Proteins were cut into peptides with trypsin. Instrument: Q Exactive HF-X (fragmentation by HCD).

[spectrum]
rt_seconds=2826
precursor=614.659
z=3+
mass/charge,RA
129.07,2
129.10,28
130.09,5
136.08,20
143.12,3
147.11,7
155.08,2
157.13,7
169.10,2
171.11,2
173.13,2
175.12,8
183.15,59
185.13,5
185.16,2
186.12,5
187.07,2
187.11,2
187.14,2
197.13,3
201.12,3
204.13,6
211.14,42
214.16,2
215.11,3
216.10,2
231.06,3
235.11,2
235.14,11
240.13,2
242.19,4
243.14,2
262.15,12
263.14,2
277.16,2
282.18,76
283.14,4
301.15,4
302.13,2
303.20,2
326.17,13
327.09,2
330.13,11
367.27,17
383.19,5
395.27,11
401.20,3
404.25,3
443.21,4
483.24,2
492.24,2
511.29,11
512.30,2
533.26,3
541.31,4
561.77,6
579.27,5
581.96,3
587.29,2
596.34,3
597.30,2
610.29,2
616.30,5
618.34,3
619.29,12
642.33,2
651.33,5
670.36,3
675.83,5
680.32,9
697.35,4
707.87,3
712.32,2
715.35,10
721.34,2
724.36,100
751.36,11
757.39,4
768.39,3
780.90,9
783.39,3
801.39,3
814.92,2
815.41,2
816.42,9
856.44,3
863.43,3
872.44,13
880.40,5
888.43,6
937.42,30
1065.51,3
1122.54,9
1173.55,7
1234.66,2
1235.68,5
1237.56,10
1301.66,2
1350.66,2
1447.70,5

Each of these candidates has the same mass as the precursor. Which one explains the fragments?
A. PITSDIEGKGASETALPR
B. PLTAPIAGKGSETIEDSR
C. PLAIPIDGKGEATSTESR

C, sequence PLAIPIDGKGEATSTESR.

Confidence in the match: 0.99
Fragment assignments: [(175.12, "y_1"), (262.15, "y_2"), (492.24, "y_4"), (579.27, "y_5"), (680.32, "y_6"), (751.36, "y_7"), (880.40, "y_8"), (937.42, "y_9"), (1065.51, "y_10"), (533.26, "y_10²⁺"), (1122.54, "y_11"), (561.77, "y_11²⁺"), (1237.56, "y_12"), (619.29, "y_12²⁺"), (675.83, "y_13²⁺"), (1447.70, "y_14"), (724.36, "y_14²⁺"), (780.90, "y_15²⁺"), (816.42, "y_16²⁺"), (211.14, "b_2"), (282.18, "b_3"), (395.27, "b_4"), (715.35, "y_14-H2O²⁺"), (183.15, "a_2"), (367.27, "a_4"), (157.13, "LA-CO internal"), (185.13, "LA internal"), (186.12, "GK internal"), (187.07, "GE internal"), (301.15, "DGK internal"), (302.13, "EAT internal"), (326.17, "PID internal"), (383.19, "PIDG internal"), (511.29, "PIDGK internal")]